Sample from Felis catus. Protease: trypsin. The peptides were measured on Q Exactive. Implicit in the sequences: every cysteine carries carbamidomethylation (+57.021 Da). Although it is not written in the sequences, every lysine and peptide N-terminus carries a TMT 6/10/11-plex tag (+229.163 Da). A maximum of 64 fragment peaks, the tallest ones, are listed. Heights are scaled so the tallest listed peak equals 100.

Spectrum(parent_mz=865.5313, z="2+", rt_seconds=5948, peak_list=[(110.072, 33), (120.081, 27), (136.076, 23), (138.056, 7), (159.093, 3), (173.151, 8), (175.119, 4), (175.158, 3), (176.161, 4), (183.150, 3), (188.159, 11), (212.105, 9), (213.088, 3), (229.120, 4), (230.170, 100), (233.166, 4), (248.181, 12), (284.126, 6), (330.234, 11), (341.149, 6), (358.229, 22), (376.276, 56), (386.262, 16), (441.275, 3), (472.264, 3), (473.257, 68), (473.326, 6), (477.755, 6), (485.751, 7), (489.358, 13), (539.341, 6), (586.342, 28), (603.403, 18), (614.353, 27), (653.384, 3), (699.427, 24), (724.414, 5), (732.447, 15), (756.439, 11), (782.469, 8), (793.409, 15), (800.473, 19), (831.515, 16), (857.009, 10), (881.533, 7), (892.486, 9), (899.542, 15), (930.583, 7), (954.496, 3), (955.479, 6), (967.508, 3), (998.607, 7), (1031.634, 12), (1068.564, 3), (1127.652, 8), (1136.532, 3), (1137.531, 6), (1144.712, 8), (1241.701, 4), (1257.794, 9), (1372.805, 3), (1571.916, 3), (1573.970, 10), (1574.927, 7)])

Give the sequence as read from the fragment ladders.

The precursor's neutral mass is 1729.048 Da, given m/z 865.5313 and charge 2+.

The y series is read from the C-terminus and starts from water plus a proton (19.018):
y1 376.276: +357.258 = K(+229.16)
y2 489.358: +113.082 = L/I
y3 603.403: +114.045 = N
y4 732.447: +129.044 = E
y5 831.515: +99.068 = V
y6 930.583: +99.068 = V
y7 1031.634: +101.051 = T
y8 1144.712: +113.078 = L/I
y9 1257.794: +113.082 = L/I
Whole peptide (MH+) minus the last y ion: 472.26 = a gap that may be D + Q, or E + N, or G + W, after taking off the terminal +229.16 (this step gives no order)

b series, N-terminal residue first, counted from a proton (1.007):
b1 358.229: +357.222 = Q with the terminal +229.16
b2 473.257: +115.028 = D
b3 586.342: +113.085 = L/I
b4 699.427: +113.085 = L/I
b5 800.473: +101.046 = T
b6 899.542: +99.069 = V
b7 998.607: +99.065 = V
b8 1127.652: +129.045 = E
b9 1241.701: +114.049 = N
MH+ less water exceeds the last b ion by 470.34, corresponding to a gap that may be K(+229.16) + L/I (this step gives no order)

The peptide assignment is QDLLTVVENLK, for which the calculated mass is 1729.039 Da. The mass differences alone cannot distinguish L from I.

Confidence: 0.99
Annotated peaks:
int(DL) 229.12
cleaved tag 230.17
a1 330.23
b1 358.23
y1 376.28
b2 473.26
y2 489.36
b3 586.34
y3 603.40
b4 699.43
y4 732.45
b5-H2O 782.47
b5 800.47
y5 831.52
prec-NH3^2 857.01
b6-H2O 881.53
b6 899.54
y6 930.58
b7 998.61
y7 1031.63
b8 1127.65
y8 1144.71
b9 1241.70
y9 1257.79